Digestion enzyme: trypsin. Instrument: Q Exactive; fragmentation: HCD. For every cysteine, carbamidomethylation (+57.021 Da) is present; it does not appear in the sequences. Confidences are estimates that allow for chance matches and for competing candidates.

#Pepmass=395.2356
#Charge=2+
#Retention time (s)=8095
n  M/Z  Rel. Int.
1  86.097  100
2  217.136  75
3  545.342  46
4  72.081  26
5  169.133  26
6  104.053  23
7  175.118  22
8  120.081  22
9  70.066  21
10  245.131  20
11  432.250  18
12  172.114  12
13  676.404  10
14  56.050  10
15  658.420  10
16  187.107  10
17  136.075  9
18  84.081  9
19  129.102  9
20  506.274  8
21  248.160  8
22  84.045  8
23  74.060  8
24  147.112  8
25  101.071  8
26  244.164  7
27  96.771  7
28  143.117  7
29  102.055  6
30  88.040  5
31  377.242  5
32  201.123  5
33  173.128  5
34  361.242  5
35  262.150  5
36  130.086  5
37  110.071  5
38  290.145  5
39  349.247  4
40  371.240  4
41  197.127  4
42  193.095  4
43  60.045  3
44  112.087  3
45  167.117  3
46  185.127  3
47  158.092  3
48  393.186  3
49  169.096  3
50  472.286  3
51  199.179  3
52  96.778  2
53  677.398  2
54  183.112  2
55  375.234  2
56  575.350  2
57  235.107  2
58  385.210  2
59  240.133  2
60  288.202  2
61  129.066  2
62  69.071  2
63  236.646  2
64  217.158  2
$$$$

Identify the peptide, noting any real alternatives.
MLLGSLR [firm, 99%]

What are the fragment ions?
y1 = 175.118 | y2 = 288.202 | y3 = 375.234 | y4 = 432.250 | y5 = 545.342 | y6 = 658.420 | b2 = 245.131 | y1-NH3 = 158.092 | a2 = 217.136 | internal SL-CO = 173.128 | internal SL-H2O = 183.112 | internal SL = 201.123 | immonium S = 60.045 | immonium L/I = 86.097 | immonium M = 104.053 | immonium R-NH3 = 112.087

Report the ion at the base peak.
The ion at m/z 86.097 is immonium L/I, corresponding to the immonium ion of leucine or isoleucine.

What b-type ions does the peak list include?
b2.